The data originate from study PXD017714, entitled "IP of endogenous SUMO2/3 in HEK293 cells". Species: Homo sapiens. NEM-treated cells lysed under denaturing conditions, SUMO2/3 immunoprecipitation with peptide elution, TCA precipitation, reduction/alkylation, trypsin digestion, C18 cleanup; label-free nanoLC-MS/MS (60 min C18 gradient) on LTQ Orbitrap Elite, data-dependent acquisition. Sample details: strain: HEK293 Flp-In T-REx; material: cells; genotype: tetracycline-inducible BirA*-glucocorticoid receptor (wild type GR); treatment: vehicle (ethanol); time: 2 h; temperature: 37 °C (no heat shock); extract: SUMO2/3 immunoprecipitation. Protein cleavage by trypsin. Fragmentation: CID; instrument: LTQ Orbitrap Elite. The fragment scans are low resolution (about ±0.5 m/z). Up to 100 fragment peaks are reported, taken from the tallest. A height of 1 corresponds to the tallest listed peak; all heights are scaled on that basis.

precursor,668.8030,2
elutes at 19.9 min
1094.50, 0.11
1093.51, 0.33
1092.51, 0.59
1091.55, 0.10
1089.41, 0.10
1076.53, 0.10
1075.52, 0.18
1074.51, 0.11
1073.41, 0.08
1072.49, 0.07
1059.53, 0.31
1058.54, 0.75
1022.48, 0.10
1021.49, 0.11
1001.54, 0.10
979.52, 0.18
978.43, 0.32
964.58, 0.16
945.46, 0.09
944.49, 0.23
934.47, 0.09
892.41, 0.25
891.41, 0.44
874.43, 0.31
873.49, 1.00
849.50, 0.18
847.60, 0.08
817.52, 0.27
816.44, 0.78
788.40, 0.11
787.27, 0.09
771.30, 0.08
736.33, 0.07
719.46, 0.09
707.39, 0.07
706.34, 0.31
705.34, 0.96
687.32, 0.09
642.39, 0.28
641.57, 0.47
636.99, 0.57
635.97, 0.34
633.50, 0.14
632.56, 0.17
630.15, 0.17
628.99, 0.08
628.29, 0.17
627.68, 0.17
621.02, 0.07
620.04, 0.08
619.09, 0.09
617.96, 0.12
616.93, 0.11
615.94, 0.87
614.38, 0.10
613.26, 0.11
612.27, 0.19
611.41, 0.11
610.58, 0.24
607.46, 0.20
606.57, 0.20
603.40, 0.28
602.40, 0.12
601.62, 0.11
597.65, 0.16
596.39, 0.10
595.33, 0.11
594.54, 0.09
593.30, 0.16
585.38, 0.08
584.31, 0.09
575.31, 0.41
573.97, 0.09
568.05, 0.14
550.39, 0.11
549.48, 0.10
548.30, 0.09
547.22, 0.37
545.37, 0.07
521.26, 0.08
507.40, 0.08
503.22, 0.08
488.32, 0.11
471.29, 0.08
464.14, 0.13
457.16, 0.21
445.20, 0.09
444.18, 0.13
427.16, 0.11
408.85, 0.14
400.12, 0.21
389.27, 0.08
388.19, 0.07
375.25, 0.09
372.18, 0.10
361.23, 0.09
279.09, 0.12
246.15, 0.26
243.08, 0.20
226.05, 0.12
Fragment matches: y(2) +AR (246.15); y(3) +E (375.25); y(4) +L (488.32); y(5) +S (575.31); y(7) +GS (719.46); y(8) +P (816.44); y(8)(2+) (408.85); y(9) +G (873.49); y(10) +A (944.49); y(11) +G (1001.54); y(12) +G (1058.54); y(13)(2+) +M(+15.99) (603.40); b(2) +MM(+15.99) (279.09); b(5) +GGA (464.14); b(6) +G (521.26); b(12) (1091.55); y(4)-NH3 (471.29); b(6)-H2O (503.22); b(12)-H2O (1073.41); y(8) iso1 (817.52); y(9) iso1 (874.43); y(10) iso1 (945.46); y(12) iso1 (1059.53)
Top hit: MM(+15.99)GGAGPGSSLEAR (0.55); alternatively M(+15.99)MGGAGPGSSLEAR (0.45)
The peaks do not settle the modification site.
Protein: Protein Wiz (WIZ, O95785)
Taxon: Homo sapiens